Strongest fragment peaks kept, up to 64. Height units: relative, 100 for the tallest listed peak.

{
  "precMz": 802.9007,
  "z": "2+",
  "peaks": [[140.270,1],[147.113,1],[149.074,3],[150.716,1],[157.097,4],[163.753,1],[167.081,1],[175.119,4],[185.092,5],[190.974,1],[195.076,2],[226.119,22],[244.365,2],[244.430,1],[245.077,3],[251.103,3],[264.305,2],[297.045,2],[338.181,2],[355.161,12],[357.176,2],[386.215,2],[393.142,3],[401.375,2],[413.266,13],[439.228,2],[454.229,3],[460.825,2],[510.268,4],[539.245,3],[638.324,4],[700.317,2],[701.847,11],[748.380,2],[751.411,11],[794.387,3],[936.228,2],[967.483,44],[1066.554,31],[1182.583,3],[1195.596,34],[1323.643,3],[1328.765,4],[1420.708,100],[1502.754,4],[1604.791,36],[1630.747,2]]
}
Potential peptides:
1) PSPQEVSELQATYR (99%)
Mods: none; Elemental formula: C69H109N19O25; Theoretical neutral mass: 1603.7842 Da; Mass error: +1.6 ppm; Cleavages seen: 10 of 13; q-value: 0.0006; From protein: Activating signal cointegrator 1 (Trip4, Q9QXN3); Location: 476-489; Taxon: Mus musculus; Observed mass: 1603.787 Da
Peak labels:
- a2, 157.097
- b2-H2O, 167.081
- y1, 175.119
- b2, 185.092
- PQ internal, 226.119
- y2, 338.181
- PQE internal, 355.161
- QEV internal, 357.176
- y3, 439.228
- PQEV internal, 454.229
- y4, 510.268
- b5, 539.245
- y12-H2O++, 701.847
- y6, 751.411
- p-NH3++, 794.387
- b9, 967.483
- y9, 1066.554
- y10, 1195.596
- y11, 1323.643
- y12, 1420.708
- p, 1604.791

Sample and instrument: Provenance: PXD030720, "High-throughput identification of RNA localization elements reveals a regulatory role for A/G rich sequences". Organism(s): Mus musculus. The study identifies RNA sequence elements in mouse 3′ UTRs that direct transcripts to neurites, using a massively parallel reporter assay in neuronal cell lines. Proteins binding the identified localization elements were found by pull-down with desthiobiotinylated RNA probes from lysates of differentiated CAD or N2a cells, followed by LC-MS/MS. Enzymatic digestion was performed using trypsin. Instrument used: Q Exactive HF. The peak lists were processed by MaxQuant, which moves fragments of known charge to their 1+ m/z.